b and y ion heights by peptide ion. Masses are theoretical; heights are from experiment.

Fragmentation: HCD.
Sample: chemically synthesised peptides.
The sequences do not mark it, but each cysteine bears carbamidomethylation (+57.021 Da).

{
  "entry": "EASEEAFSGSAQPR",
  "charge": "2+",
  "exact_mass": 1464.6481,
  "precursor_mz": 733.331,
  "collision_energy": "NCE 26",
  "peaks": {"175.119": [20, "y1"], "201.087": [100, "b2"], "272.172": [440, "y2"], "288.119": [50, "b3"], "400.230": [130, "y3"], "417.162": [170, "b4"], "471.267": [110, "y4"], "546.204": [140, "b5"], "558.299": [130, "y5"], "615.321": [539, "y6"], "617.241": [150, "b6"], "633.291": [30, "y12++"], "702.353": [999, "y7"], "764.310": [80, "b7"], "849.421": [929, "y8"], "851.342": [50, "b8"], "920.458": [659, "y9"], "995.395": [20, "b10"], "1049.501": [320, "y10"], "1066.432": [20, "b11"], "1178.544": [100, "y11"], "1194.491": [30, "b12"], "1265.576": [80, "y12"]}
}

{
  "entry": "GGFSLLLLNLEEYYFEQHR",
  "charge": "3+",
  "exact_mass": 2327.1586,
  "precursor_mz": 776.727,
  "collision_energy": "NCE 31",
  "peaks": {"115.050": [50, "b2"], "175.119": [400, "y1"], "262.119": [320, "b3"], "312.178": [370, "y2"], "349.151": [400, "b4"], "358.677": [10, "y5++"], "440.236": [470, "y3"], "462.235": [260, "b5"], "521.741": [70, "y7++"], "569.279": [509, "y4"], "575.319": [190, "b6"], "586.262": [50, "y8++"], "650.783": [130, "y9++"], "688.403": [80, "b7"], "707.325": [220, "y10++"], "716.347": [899, "y5"], "764.347": [440, "y11++"], "801.487": [10, "b8"], "820.889": [470, "y12++"], "877.431": [370, "y13++"], "879.411": [999, "y6"], "933.973": [260, "y14++"], "990.515": [40, "y15++"], "1034.031": [40, "y16++"], "1042.474": [819, "y7"], "1171.517": [719, "y8"], "1300.559": [729, "y9"], "1413.643": [240, "y10"], "1527.686": [220, "y11"], "1640.770": [60, "y12"]}
}

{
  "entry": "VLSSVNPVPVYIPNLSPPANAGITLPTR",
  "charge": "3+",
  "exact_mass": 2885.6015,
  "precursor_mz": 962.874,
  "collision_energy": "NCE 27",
  "peaks": {"175.119": [10, "y1"], "213.160": [20, "b2"], "373.219": [90, "y3"], "486.303": [40, "y4"], "555.817": [30, "y11++"], "587.351": [30, "y5"], "600.335": [50, "b6"], "604.343": [999, "y12++"], "647.859": [40, "y13++"], "697.388": [20, "b7"], "757.457": [40, "y7"], "761.423": [10, "y15++"], "796.456": [120, "b8"], "809.949": [210, "y16++"], "828.494": [20, "y8"], "866.491": [40, "y17++"], "942.537": [30, "y9"], "992.578": [40, "b10"], "1013.574": [10, "y10"], "1046.083": [20, "y20++"], "1110.627": [90, "y11"], "1155.641": [60, "b11"], "1207.679": [509, "y12"], "1250.700": [40, "y24++"], "1268.725": [90, "b12"], "1294.711": [150, "y13"], "1407.795": [30, "y14"], "1618.891": [90, "y16"], "1679.937": [20, "b16"]}
}

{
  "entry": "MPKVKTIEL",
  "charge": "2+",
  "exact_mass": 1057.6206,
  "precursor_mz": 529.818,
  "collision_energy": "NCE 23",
  "peaks": {"132.102": [110, "y1"], "229.101": [100, "b2"], "261.145": [100, "y2"], "357.195": [80, "b3"], "374.229": [20, "y3"], "399.749": [30, "b7++"], "415.771": [779, "y7++"], "456.264": [80, "b4"], "464.297": [999, "y8++"], "475.276": [20, "y4"], "584.359": [50, "b5"], "603.371": [110, "y5"], "685.407": [30, "b6"], "702.440": [180, "y6"], "798.491": [200, "b7"], "830.535": [270, "y7"], "927.587": [440, "y8"]}
}

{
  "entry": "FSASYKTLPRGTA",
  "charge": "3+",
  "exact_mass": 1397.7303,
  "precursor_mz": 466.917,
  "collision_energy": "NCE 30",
  "peaks": {"235.108": [150, "b2"], "251.143": [50, "y5++"], "307.685": [10, "y6++"], "422.256": [130, "y8++"], "501.278": [569, "y5"], "503.788": [90, "y9++"], "547.304": [220, "y10++"], "582.822": [480, "y11++"], "614.362": [150, "y6"], "626.338": [999, "y12++"], "715.410": [480, "y7"], "785.383": [40, "b7"], "843.505": [150, "y8"], "1006.568": [40, "y9"], "1093.600": [20, "y10"]}
}

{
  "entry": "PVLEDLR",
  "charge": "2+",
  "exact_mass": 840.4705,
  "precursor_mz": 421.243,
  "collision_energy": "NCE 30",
  "peaks": {"175.119": [90, "y1"], "197.128": [270, "b2"], "310.213": [60, "b3"], "532.273": [260, "y4"], "645.357": [999, "y5"], "744.425": [370, "y6"]}
}

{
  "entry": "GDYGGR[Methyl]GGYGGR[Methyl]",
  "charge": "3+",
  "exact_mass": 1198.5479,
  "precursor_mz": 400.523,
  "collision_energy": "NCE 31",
  "peaks": {"173.056": [50, "b2"], "189.135": [30, "y1"], "303.178": [50, "y3"], "404.215": [140, "y8++"], "432.725": [999, "y9++"], "466.241": [10, "y4"], "514.257": [460, "y10++"], "523.262": [20, "y5"], "580.284": [110, "y6"]}
}

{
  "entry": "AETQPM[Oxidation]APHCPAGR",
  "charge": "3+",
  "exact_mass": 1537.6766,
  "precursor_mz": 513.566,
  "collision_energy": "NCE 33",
  "peaks": {"175.119": [20, "y1"], "201.087": [240, "b2"], "232.140": [10, "y2"], "302.135": [40, "b3"], "349.164": [50, "y6++"], "397.690": [110, "y7++"], "400.230": [150, "y4"], "433.208": [60, "y8++"], "506.726": [70, "y9++"], "555.253": [999, "y10++"], "560.261": [90, "y5"], "669.806": [30, "y12++"], "697.320": [30, "y6"], "794.373": [210, "y7"], "865.410": [100, "y8"], "1012.445": [10, "y9"], "1109.498": [50, "y10"]}
}